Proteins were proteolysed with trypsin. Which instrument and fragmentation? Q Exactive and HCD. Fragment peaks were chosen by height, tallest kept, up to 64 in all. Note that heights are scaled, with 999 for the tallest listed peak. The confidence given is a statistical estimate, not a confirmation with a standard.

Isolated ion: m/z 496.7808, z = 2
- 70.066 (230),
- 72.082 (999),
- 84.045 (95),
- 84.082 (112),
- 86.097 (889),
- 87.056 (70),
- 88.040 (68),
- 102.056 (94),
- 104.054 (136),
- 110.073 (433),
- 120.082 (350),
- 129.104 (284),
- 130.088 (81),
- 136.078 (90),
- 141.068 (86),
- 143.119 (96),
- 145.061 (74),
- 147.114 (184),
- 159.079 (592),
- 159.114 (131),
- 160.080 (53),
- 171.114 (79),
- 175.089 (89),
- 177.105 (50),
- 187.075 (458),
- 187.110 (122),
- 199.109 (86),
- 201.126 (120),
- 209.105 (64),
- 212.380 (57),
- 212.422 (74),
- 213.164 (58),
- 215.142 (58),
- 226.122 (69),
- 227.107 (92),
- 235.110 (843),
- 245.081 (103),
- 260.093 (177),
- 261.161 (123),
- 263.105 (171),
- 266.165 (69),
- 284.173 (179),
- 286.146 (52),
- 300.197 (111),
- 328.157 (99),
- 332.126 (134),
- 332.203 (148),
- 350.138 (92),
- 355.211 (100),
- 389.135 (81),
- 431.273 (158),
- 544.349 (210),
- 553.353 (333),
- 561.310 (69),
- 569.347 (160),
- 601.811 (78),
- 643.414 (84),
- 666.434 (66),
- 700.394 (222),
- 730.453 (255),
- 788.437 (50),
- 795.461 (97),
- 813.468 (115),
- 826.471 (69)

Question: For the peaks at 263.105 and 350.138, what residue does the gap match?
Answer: The two peaks differ by 87.033; this matches serine (S), residue mass 87.032.

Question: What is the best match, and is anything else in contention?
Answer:
* DFSVIVANK 99%

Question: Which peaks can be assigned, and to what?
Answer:
m/z 147.114: y1
m/z 261.161: y2
m/z 544.349: y5
m/z 643.414: y6
m/z 730.453: y7
m/z 263.105: b2
m/z 350.138: b3
m/z 129.104: y1-H2O
m/z 130.088: y1-NH3
m/z 332.126: b3-H2O
m/z 88.040: a1
m/z 235.110: a2
m/z 143.119: internal-VA-CO
m/z 159.114: internal-SV-CO
m/z 171.114: internal-VA
m/z 187.110: internal-SV
m/z 213.164: internal-VI
m/z 300.197: internal-SVI
m/z 72.082: immonium V
m/z 84.082: immonium K-NH3
m/z 86.097: immonium L/I
m/z 87.056: immonium N
m/z 120.082: immonium F